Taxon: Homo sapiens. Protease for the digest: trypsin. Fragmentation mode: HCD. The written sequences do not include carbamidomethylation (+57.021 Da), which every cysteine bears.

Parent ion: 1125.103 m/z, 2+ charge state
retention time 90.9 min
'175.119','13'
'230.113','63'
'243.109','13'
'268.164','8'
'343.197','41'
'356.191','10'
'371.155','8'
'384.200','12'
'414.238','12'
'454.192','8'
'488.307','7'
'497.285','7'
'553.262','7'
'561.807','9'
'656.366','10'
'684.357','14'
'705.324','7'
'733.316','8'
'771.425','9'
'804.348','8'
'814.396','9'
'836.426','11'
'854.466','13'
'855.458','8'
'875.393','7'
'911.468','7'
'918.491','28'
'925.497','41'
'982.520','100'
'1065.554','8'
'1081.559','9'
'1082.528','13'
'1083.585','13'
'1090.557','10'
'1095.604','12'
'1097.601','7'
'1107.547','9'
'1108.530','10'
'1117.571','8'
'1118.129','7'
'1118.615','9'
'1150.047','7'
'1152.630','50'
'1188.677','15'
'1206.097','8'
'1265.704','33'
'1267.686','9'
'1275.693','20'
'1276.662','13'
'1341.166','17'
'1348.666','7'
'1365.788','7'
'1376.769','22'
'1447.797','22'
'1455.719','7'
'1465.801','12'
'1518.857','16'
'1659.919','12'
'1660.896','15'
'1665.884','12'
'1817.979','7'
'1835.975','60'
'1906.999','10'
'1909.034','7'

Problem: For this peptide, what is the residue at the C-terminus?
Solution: That is lysine (K).

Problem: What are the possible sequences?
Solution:
1. TQIAPGSQ(+0.98)TVLGIGPGPADLIDK (99%)

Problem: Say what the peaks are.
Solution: b(2) = 230.11, internal IGP = 268.16, b(3) = 343.20, internal PGSQ(+0.98) = 371.16, b(4) = 414.24, y(4) = 488.31, y(6)-H2O = 656.37, y(7) = 771.43, y(19)^2 = 918.49, y(9) = 925.50, y(10) = 982.52, y(11) = 1095.60, y(12) = 1152.63, y(13) = 1265.70, b(13) = 1267.69, y(19) = 1835.98, y(20) = 1907.00

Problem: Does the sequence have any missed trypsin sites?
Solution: Zero missed sites.

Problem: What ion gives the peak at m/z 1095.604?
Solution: The annotation at m/z 1095.604 is y(11), which stands for the last 11 residues (IGPGPADLIDK), charge 1+.

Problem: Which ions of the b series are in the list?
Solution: b2, b3, b4 and b13.